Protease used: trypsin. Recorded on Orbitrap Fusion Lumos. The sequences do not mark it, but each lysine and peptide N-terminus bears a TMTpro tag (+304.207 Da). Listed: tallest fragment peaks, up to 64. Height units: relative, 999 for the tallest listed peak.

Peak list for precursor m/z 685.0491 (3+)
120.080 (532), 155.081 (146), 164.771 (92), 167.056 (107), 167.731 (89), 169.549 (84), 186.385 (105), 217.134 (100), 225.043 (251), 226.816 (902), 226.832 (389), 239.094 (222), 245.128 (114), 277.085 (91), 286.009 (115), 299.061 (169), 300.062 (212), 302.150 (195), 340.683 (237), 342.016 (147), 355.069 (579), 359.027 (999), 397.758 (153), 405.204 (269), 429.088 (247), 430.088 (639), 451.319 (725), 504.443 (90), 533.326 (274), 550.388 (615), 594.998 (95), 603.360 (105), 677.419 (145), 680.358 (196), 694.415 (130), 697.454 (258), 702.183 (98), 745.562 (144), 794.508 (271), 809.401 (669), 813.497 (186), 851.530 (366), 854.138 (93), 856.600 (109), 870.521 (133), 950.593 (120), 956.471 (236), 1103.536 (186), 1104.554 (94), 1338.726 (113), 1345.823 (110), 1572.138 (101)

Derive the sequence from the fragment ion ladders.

Precursor m/z 685.0491 at 3+ works out to 2052.125 Da neutral mass.

We read the y series from the C-terminus, starting from water plus a proton (19.018):
y1 451.319: +432.301 = K(+304.21)
y2 550.388: +99.069 = V
y3 697.454: +147.066 = F
y4 794.508: +97.054 = P
y5 851.530: +57.022 = G
y6 950.593: +99.063 = V
Between the last y ion and the whole peptide (MH+): 1102.54 = an unread stretch

b ions: N-terminus first, starting mass one proton (1.007):
b2 533.326: +532.319 = tentatively D + L/I, or E + V, or M + P, after taking off the terminal +304.21, order unknown
b3 680.358: +147.032 = M(+15.99)
b4 809.401: +129.043 = E
b5 956.471: +147.070 = F
b6 1103.536: +147.065 = F

Combined: [gap 532.319]M[+15.9949]EFFVGPFVK. These steps give only the mass of each gap.

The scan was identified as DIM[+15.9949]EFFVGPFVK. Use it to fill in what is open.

Gap 532.319 -> [+304.2071]-DI (532.318)
The whole peptide comes to 2052.125 Da, against 2052.125 measured.

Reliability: very high
What each peak is:
| m/z | ion |
|---|---|
| 451.32 | y1 |
| 809.40 | b4 |
| 550.39 | y2 |
| 120.08 | immonium F |
| 851.53 | y5 |
| 533.33 | b2 |
| 794.51 | y4 |
| 697.45 | y3 |
| 956.47 | b5 |
| 680.36 | b3 |
| 302.15 | internal GPF |
| 1103.54 | b6 |
| 397.76 | y4++ |
| 950.59 | y6 |